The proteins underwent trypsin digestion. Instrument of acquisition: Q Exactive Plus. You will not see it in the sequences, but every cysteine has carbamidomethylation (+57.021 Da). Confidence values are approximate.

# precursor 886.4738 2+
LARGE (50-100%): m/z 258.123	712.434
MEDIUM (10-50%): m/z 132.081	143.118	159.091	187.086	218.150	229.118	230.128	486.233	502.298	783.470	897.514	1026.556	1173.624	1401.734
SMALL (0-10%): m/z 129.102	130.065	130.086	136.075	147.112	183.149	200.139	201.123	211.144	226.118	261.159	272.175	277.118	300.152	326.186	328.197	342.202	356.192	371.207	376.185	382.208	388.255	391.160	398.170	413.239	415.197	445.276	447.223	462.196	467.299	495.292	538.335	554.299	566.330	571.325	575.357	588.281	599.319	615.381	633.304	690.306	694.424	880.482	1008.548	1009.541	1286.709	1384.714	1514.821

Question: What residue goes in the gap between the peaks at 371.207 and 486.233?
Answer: The gap equals 115.026 and corresponds to aspartate (D), which has a residue mass of 115.027.

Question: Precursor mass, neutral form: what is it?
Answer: 1770.933 Da [(m/z − 1.00728) × 2].

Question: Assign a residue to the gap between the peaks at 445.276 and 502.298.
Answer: Spacing 57.022 -> glycine (G), residue mass 57.021.

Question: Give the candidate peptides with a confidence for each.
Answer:
  AWIDLFENAPIGGGLAK (0.99)

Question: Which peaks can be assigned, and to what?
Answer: 129.102 y1-H2O; 130.086 y1-NH3; 147.112 y1; 159.091 Imm-W; 183.149 int PI-CO; 200.139 y2-H2O; 201.123 y2-NH3; 211.144 int PI; 218.150 y2; 229.118 int ID; 230.128 a2; 258.123 b2; 261.159 int LF; 277.118 int FE; 342.202 int IDL; 371.207 b3; 376.185 int DLF; 382.208 int PIGGG; 388.255 y4; 391.160 int FEN; 415.197 int WID; 445.276 y5; 462.196 int FENA; 486.233 b4; 495.292 int PIGGGL; 502.298 y6; 571.325 a5; 599.319 b5; 615.381 y7; 712.434 y8; 783.470 y9; 880.482 y10-NH3; 897.514 y10; 1008.548 y11-H2O; 1026.556 y11; 1173.624 y12; 1286.709 y13; 1401.734 y14; 1514.821 y15